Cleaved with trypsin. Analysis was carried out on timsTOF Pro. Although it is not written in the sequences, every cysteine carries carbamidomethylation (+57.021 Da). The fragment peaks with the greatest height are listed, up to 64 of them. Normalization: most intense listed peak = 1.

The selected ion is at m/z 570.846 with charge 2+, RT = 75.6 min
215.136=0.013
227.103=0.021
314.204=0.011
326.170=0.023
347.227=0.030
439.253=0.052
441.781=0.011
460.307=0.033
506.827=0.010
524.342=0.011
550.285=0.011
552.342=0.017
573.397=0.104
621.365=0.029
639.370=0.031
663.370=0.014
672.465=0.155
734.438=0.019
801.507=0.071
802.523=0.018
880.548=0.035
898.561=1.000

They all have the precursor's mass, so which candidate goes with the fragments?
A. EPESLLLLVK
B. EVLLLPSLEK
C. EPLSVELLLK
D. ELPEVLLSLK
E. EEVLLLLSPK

Select D (ELPEVLLSLK).

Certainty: very high
Annotation: 215.136: a2, 227.103: internal PE, 326.170: internal PEV, 347.227: y3, 439.253: internal LPEV, 550.285: b5-H2O, 552.342: internal PEVLL, 573.397: y5, 639.370: internal PEVLLS, 663.370: b6-H2O, 672.465: y6, 801.507: y7, 880.548: y8-H2O, 898.561: y8